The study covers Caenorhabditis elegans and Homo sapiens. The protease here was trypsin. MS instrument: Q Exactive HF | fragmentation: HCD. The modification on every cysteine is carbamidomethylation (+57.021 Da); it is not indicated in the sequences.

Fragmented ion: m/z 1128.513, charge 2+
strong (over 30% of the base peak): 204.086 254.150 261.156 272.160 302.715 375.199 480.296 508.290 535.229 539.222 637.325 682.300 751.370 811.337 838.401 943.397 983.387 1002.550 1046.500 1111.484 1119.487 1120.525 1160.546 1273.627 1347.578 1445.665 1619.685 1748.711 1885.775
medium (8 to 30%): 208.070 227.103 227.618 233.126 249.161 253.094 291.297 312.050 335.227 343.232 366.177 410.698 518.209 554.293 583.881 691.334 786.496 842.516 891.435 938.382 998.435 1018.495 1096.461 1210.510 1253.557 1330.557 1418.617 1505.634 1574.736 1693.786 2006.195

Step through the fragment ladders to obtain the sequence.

The uncharged mass of the precursor at m/z 1128.513 (2+) is 2255.011 Da.

y series, C-terminal end first, starting from the mass of water plus a proton (19.018):
y2 261.156: +242.138 = a gap that could be E + L/I, or K + N
y3 375.199: +114.043 = N
y4 535.229: +160.030 = C(+57.02)
y5 682.300: +147.071 = F
y6 811.337: +129.037 = E
y8 983.387: +172.050 = a gap that could be D + G
y9 1096.461: +113.074 = L/I
y10 1210.510: +114.049 = N
y11 1347.578: +137.068 = H
y12 1418.617: +71.039 = A
y13 1505.634: +87.017 = S
y14 1619.685: +114.051 = N
y15 1748.711: +129.026 = E
y16 1885.775: +137.064 = H
Gap between the last y ion and the whole peptide (MH+): 370.24 = a gap, not read here

The b ladder begins at 1.007 (a proton) and is read from the N-terminus:
b ion 272.160: +271.153 = a gap, not read here
b ion 508.290: +236.130 = a gap that could be H + V
b ion 637.325: +129.035 = E
b ion 751.370: +114.045 = N
b ion 838.401: +87.031 = S
b ion 1046.500: +208.099 = a gap that could be A + H
b ion 1160.546: +114.046 = N
b ion 1273.627: +113.081 = L/I
b ion 1445.665: +172.038 = a gap that could be D + G

Given the precursor mass, the b ion at 272.160 and the y ion at 1885.775 break bonds that are 99.09 apart: V

So far the sequence reads [271.153 Da]VHENSAHNL[172.038 Da]EFCN[242.138 Da], with masses in place of the unread parts. Any L could be I.

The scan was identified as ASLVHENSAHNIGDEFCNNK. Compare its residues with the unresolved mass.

- ASL: calculated 271.153, observed 271.153
- GD: calculated 172.048, observed 172.038
- NK: calculated 242.138, observed 242.138
The whole peptide comes to 2255.003 Da, against 2255.011 measured.

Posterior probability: 99%
What each peak is: y2 261.156; y3 375.199; y4 535.229; y5 682.300; y6 811.337; y8 983.387; y9 1096.461; y10 1210.510; y11 1347.578; y12 1418.617; y13 1505.634; y14 1619.685; y15 1748.711; y16 1885.775; y16^2+ 943.397; b3 272.160; b5 508.290; b6 637.325; b7 751.370; b8 838.401; b10 1046.500; b11 1160.546; b12 1273.627; b14 1445.665; b15 1574.736; b18^2+ 998.435; y4-NH3 518.209; y11-NH3 1330.557; b3-H2O 254.150; b9-H2O 891.435; a5 480.296; precursor-H2O^2+ 1119.487; internal VHE 366.177